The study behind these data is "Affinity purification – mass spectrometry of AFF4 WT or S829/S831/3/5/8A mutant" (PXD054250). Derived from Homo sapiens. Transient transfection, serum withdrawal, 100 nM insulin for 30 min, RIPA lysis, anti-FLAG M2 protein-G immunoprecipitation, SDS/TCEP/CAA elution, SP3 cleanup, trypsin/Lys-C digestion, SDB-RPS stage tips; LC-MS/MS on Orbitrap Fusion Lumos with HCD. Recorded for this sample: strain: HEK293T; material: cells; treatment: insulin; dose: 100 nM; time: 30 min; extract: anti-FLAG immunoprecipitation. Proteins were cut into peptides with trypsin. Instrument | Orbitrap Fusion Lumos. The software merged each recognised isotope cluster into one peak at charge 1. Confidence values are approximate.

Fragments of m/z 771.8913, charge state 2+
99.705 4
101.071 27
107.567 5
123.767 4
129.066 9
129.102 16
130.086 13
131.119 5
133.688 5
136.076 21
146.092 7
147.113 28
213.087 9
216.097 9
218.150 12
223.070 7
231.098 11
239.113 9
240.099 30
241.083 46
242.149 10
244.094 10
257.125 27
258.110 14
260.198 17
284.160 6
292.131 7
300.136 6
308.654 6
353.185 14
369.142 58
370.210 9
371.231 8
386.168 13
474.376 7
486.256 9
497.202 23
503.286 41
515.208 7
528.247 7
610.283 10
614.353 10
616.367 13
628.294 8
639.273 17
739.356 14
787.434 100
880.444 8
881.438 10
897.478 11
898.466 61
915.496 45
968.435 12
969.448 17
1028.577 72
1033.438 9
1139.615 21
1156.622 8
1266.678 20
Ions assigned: {"y7": 787.434, "y9": 1028.577, "y8-NH3": 898.466, "b3-H2O": 369.142, "b2-H2O": 241.083, "y8": 915.496, "y4": 503.286, "internal EQ-H2O": 240.099, "y1": 147.113, "internal QQ": 257.125, "imm Q": 101.071, "b4-H2O": 497.202, "y10-NH3": 1139.615, "y11-H2O": 1266.678, "y2": 260.198, "y1-H2O": 129.102, "internal EQ": 258.110, "y5": 616.367, "y1-NH3": 130.086, "internal EQQ": 386.168, "y8-H2O": 897.478, "a2": 231.098, "internal QL": 242.149, "b5-H2O": 610.283, "internal NE": 244.094, "y4-NH3": 486.256, "internal NE-CO": 216.097, "internal QQL": 370.210, "y10": 1156.622, "b5": 628.294, "y3-H2O": 371.231, "b4": 515.208}
ID: EEQQLQGNINELK [0.98]
Modified residues: none | Molecular formula: C64H107N19O25 | Calculated mass: 1541.7686 Da | Error: -0.3 ppm | Share of listed intensity explained: 76% | Backbone bonds with an ion: 8 of 12 | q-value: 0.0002 | Source protein: Early endosome antigen 1 (EEA1, Q15075)